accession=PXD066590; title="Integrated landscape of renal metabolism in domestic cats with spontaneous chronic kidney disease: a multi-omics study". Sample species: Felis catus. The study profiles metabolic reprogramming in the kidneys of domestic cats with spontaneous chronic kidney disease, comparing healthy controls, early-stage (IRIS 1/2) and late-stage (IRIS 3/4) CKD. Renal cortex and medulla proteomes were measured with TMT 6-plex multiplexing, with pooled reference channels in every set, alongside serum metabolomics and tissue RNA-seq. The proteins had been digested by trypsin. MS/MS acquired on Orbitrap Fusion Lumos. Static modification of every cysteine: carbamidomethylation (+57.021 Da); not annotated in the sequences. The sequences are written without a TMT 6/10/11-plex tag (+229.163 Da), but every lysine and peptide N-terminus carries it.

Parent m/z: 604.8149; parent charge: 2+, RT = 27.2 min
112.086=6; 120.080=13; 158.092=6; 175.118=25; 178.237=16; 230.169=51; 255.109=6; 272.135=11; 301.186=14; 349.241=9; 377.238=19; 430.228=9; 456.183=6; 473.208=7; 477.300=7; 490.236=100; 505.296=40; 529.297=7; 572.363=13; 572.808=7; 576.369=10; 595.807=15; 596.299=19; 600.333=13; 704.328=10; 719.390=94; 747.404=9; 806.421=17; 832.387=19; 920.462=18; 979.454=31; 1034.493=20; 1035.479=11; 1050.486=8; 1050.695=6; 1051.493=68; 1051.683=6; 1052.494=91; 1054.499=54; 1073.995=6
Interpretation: FQVDSNNR
Probability: 99%
PTMs: only the fixed ones; Calculated mass: 1207.6148 Da; Error: +0.3 ppm; Matched intensity: 55%; Cleavages seen: 6 of 7; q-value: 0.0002; Species: Felis catus; Measured neutral mass: 1207.615 Da; Residues the ladder does not order: V3-D4
Fragment annotation: 112.086 -> imm(R-NH3); 120.080 -> imm(F); 158.092 -> y1-NH3; 175.118 -> y1; 230.169 -> cleaved tag; 272.135 -> y2-NH3; 349.241 -> a1; 377.238 -> b1; 473.208 -> y4-NH3; 477.300 -> a2; 490.236 -> y4; 505.296 -> b2; 576.369 -> a3; 595.807 -> precursor-H2O^2; 596.299 -> precursor-NH3^2; 704.328 -> y6; 719.390 -> b4; 806.421 -> b5; 832.387 -> y7; 920.462 -> b6